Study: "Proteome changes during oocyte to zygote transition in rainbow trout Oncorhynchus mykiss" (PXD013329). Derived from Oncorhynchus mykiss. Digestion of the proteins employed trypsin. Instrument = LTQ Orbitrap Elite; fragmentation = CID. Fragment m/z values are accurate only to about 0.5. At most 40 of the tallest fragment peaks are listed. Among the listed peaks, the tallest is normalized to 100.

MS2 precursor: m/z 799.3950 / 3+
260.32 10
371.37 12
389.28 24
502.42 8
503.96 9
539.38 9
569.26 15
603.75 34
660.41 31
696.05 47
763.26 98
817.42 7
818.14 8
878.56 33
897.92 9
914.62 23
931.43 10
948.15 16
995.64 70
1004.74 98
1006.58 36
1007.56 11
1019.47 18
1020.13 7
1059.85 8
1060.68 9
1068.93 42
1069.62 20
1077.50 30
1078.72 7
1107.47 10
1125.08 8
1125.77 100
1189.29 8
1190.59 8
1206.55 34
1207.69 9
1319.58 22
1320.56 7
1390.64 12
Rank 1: INMPLSC[+57.0215]YQVLAQDC[+57.0215]TIELK, 99%
PTMs: carbamidomethylation on C7 and carbamidomethylation on C15
Molecular formula: C103H170N26O33S3
Calculated monoisotopic mass: 2395.1586 Da
Matched intensity: 90%
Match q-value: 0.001
Order not shown by the fragments: I1-M3, P4-L5, S6-Q9, C15-T16
What each peak is: 1125.77 -> b(19)++; 1004.74 -> b(17)++; 763.26 -> y(6)+; 995.64 -> b(17)-H2O++; 696.05 -> b(12)++; 1068.93 -> b(18)++; 1006.58 -> y(8)+; 1206.55 -> b(10)+; 603.75 -> b(10)++; 878.56 -> y(7)+; 660.41 -> b(11)++; 1077.50 -> y(9)+; 389.28 -> y(3)+; 914.62 -> y(15)++; 1319.58 -> b(11)+; 1019.47 -> y(17)++; 948.15 -> b(16)++; 569.26 -> b(5)+; 1390.64 -> b(12)+; 1007.56 -> y(8)+ 13C; 1107.47 -> b(9)+; 260.32 -> y(2)+; 503.96 -> y(8)++; 1207.69 -> b(10)+ 13C; 539.38 -> y(9)++; 502.42 -> y(4)+; 1190.59 -> y(10)+; 1059.85 -> b(18)-H2O++; 817.42 -> b(14)++; 1320.56 -> b(11)+ 13C